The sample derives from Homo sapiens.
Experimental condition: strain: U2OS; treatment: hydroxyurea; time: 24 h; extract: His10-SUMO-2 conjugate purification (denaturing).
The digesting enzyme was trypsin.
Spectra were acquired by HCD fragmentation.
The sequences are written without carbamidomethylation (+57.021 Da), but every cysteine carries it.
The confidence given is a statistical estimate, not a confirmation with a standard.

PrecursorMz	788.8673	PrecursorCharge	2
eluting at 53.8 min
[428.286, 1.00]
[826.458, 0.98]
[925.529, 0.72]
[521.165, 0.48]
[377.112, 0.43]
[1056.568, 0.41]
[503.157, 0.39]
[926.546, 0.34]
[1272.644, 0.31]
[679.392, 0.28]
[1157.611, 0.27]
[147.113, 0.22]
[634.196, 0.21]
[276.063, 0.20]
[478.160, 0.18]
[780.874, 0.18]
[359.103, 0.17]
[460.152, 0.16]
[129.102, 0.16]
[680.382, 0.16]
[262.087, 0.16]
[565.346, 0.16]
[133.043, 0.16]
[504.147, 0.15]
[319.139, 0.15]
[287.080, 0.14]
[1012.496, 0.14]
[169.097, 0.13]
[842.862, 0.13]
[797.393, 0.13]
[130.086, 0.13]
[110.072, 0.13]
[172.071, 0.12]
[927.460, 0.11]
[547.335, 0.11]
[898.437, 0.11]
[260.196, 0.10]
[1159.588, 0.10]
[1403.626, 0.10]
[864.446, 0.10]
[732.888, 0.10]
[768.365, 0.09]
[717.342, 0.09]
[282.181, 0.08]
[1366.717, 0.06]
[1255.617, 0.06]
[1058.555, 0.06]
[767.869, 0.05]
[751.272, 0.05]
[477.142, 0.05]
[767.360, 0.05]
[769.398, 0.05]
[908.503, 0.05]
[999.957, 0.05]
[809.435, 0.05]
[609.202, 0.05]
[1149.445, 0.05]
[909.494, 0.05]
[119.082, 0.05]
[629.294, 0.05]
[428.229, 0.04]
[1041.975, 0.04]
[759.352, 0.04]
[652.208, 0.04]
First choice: (carb)-TCDTMVFNHPAIK - 99%
Chemical formula: C67H105N19O21S2 | Precursor mass error: +1.7 ppm | Matched intensity: 68% | Cleavages seen: 10 of 12 | Protein match: YEATS domain-containing protein 2 (YEATS2, Q9ULM3) | Position in protein: 101-113 | Organism: Homo sapiens | Order taken from the database: T1-C2, P10-A11
Fragment annotation: [(110.072, "immonium H"), (129.102, "y1-H2O+"), (130.086, "y1-NH3+"), (133.043, "immonium C(cam)"), (147.113, "y1+"), (169.097, "int PA"), (260.196, "y2+"), (276.063, "int CD"), (282.181, "int PAI"), (287.080, "b2-H2O+"), (359.103, "int CDT-H2O"), (377.112, "int CDT"), (428.286, "y4+"), (503.157, "b4-H2O+"), (521.165, "b4+"), (565.346, "y5+"), (634.196, "b5-H2O+"), (652.208, "b5+"), (679.392, "y6+"), (751.272, "b6+"), (809.435, "y7-NH3+"), (826.458, "y7+"), (908.503, "y8-NH3+"), (925.529, "y8+"), (1056.568, "y9+"), (1149.445, "b9+"), (1157.611, "y10+"), (1255.617, "y11-NH3+"), (1272.644, "y11+")]